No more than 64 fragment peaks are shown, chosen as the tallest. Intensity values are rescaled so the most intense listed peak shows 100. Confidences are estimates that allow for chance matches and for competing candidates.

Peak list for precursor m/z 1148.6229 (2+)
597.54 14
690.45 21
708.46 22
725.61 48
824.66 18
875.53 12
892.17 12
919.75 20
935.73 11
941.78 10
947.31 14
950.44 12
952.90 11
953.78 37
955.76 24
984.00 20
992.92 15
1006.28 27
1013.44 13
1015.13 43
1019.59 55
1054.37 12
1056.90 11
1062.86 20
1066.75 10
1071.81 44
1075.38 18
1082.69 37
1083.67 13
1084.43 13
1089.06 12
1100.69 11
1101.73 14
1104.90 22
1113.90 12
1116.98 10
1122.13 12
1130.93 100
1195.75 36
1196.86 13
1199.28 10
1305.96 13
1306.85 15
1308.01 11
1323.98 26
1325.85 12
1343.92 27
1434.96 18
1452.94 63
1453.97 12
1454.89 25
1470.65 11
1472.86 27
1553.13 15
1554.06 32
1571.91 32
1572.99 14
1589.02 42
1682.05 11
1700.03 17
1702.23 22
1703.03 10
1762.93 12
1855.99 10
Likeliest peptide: EEAEK(+8)LK(+8)EQLEEVGATVEIK(+8) (50%) or EEAEK(+8)LK(+8)EQLEEVGATVELK(+8) (50%)
These differ only by I and L, which have the same mass.
Marked peaks under the best match: y5 at 597.54, y7 at 725.61, y8 at 824.66, y9 at 953.78, y10 at 1082.69, y11 at 1195.75, y12 at 1323.98, y13 at 1452.94, y14 at 1589.02, y15 at 1702.23, y16(2+) at 919.75, y18(2+) at 1019.59, b6 at 708.46, b9 at 1101.73, b11 at 1343.92, b12 at 1472.86, b13 at 1571.91, b15 at 1700.03, b18(2+) at 1015.13, b19(2+) at 1071.81, y9-H2O at 935.73, y12-NH3 at 1306.85, b6-H2O at 690.45, b11-H2O at 1325.85, b12-H2O at 1454.89, b15-H2O at 1682.05, y11 iso1 at 1196.86, y12-NH3 iso1 at 1308.01, y13 iso1 at 1453.97, b13 iso1 at 1572.99, y15 iso1 at 1703.03

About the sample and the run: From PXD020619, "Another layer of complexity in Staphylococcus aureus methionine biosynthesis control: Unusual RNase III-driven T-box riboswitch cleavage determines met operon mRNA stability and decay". Sampled organism(s): Staphylococcus aureus subsp. aureus str. Newman. The protease used was trypsin. The technique used to fragment the peptides was CID. Expect fragment mass errors of up to 0.5 m/z.